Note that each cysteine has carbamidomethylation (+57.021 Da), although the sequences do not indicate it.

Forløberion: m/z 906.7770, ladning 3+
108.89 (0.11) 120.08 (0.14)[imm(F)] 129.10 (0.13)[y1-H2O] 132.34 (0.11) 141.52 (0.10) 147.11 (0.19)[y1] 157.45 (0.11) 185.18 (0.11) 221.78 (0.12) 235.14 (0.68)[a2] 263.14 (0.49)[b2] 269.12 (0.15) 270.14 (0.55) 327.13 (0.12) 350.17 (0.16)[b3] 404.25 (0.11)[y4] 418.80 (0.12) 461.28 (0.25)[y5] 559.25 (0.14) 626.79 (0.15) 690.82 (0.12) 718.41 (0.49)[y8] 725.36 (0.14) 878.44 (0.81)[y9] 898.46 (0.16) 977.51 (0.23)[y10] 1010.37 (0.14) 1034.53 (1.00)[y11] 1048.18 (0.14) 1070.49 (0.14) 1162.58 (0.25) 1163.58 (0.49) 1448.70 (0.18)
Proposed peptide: VYSAN(deam)GFTTQTVGASAQGVCGTVGSGIK
Probability correct: 0.80
Could also be: VYSANGFTTQ(deam)TVGASAQGVCGTVGSGIK [0.05]
The doubt is over which residue is modified.
Protein match: Desmocollin-2 (DSC2, Q02487) | Position in protein: 750-777 | Protein's organism: Homo sapiens | Neutral mass: 2717.309 Da

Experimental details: This sample is of Homo sapiens origin. Digestion enzyme: trypsin. The peptide ions were fragmented by HCD.